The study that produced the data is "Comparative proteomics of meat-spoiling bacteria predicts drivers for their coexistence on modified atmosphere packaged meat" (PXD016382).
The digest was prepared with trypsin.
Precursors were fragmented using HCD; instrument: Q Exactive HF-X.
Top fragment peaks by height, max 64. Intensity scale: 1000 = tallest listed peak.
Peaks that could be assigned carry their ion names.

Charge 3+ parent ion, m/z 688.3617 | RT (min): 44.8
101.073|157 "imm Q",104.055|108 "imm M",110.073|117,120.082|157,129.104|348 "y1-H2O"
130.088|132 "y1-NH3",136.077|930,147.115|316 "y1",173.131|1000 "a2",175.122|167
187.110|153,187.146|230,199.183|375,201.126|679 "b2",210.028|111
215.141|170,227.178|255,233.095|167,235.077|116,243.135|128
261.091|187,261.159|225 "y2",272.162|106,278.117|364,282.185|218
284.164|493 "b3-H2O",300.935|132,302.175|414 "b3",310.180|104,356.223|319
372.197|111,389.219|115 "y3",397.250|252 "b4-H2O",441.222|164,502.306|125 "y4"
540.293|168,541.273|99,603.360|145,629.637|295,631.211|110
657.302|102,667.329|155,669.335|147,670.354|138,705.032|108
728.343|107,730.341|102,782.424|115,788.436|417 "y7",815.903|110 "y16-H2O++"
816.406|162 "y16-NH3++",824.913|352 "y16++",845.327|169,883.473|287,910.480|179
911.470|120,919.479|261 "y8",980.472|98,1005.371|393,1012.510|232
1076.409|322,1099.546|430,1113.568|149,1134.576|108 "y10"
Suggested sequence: TVTIPTGSTASQMGQTLQNK
Confidence in the match: almost certain
Lower-ranked matches: none
Calculated monoisotopic mass: 2062.0365 Da | Error: +13.0 ppm | Share of listed intensity explained: 39% | Cleavages seen: 10 of 19 | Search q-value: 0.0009 | Protein match: Endolytic transglycosylase MltG (KII88_02315, A0AB35FY68) | Location: 77-96 | Taxon: Leuconostoc gelidum
Apparently also in the isolation window: YNSETLEVMYK (2+, m/z 688.84): 278.117: b2, 310.180: y2, 441.222: y3, 540.293: y4, 669.335: y5, 782.424: y6, 883.473: y7, 1012.510: y8, 1099.546: y9